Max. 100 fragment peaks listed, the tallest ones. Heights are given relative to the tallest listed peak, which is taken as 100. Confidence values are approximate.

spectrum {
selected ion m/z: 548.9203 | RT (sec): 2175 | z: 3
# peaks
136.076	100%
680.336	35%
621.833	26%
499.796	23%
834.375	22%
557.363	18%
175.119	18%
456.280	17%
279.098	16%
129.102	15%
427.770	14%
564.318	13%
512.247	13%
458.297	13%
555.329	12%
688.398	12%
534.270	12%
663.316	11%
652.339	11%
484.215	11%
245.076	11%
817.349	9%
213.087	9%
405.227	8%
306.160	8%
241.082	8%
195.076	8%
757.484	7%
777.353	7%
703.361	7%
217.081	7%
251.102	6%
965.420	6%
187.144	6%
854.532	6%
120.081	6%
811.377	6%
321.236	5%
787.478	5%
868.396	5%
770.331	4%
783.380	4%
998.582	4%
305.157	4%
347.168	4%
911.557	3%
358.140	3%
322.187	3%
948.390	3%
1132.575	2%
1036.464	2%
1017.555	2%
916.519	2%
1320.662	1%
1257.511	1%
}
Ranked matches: {"EREPPAMGNEEVMR": 0.99}
Modified residues: none | Elemental formula: C66H109N21O24S2 | Intensity explained: 31% | Cleavages seen: 10 of 13 | Source protein: Mitotic deacetylase associated SANT domain protein (Mideas, E9Q2I4) | Position in protein: 417-430 | Taxon: Mus musculus | Observed mass: 1643.739 Da
What each peak is: 175.119: y1; 305.157: b5++; 306.160: y2; 405.227: y3; 512.247: b4; 534.270: y4; 652.339: a6; 663.316: y5; 680.336: b6; 777.353: y6; 783.380: a7; 811.377: b7; 817.349: y7-NH3; 834.375: y7; 868.396: b8; 948.390: y8-NH3; 965.420: y8; 1036.464: y9

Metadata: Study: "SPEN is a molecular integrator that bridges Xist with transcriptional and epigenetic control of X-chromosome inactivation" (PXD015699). Sample source (organism): Mus musculus. Sample conditions: material: nuclear extract; extract: GFP-trap immunoprecipitate. Peptides were generated by digestion with trypsin. Mass spectrometer: Q Exactive HF-X. Fragmentation method: HCD.